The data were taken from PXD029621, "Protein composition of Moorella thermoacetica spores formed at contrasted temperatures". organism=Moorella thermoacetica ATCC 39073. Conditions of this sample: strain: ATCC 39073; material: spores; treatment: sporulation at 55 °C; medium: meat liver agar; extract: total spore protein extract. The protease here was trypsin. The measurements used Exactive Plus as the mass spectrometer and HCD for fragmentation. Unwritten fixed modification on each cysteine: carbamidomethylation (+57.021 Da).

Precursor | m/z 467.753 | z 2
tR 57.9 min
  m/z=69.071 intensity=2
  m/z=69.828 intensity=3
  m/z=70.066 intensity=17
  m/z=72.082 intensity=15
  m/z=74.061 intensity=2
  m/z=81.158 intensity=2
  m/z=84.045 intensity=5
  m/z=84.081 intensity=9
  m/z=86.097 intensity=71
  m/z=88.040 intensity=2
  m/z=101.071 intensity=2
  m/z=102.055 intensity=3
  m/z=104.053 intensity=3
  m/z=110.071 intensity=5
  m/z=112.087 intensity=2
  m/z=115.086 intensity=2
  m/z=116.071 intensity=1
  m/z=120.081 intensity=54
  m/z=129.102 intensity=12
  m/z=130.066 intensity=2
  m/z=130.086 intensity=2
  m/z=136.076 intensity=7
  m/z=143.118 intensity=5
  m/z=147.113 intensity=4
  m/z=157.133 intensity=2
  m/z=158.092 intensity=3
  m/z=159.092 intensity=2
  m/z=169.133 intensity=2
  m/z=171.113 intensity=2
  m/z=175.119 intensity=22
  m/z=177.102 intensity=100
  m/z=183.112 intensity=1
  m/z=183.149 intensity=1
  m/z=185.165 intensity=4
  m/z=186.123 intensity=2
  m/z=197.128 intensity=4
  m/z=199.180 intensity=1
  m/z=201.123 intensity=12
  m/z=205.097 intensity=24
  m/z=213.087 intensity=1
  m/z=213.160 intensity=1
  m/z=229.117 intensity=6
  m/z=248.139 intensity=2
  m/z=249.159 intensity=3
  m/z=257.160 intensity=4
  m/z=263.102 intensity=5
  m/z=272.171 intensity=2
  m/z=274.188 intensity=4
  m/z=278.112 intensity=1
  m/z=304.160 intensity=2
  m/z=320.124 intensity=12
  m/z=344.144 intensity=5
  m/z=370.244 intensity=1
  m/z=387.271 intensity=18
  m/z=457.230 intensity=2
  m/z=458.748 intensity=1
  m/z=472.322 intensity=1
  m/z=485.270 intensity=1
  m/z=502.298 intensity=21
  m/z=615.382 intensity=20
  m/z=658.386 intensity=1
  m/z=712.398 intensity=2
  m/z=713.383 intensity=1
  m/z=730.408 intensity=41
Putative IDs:
- GFDLDLVR: very strong
PTMs: none
Chemical formula: C42H67N11O13
Monoisotopic mass: 933.4920 Da
Share of listed intensity explained: 79%
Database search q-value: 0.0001
Stretches of unproven order: G1-F2
Peak annotations: a(2)+ 177.102 | Imm-L/I 86.097 | Imm-F 120.081 | y(6)+ 730.408 | b(2)+ 205.097 | y(1)+ 175.119 | y(4)+ 502.298 | y(5)+ 615.382 | y(3)+ 387.271 | Imm-V 72.082 | b(3)+ 320.124 | DL-CO internal 201.123 | DL internal 229.117 | FD internal 263.102 | DLD internal 344.144 | LV-CO internal 185.165 | y(2)-NH3+ 257.160 | y(2)+ 274.188 | y(1)-NH3+ 158.092 | Imm-R-NH3 112.087 | DLDL internal 457.230 | Imm-D 88.040 | y(6)-H2O+ 712.398 | precursor-H2O++ 458.748 | y(3)-NH3+ 370.244 | y(4)-NH3+ 485.270 | y(6)-NH3+ 713.383 | LV internal 213.160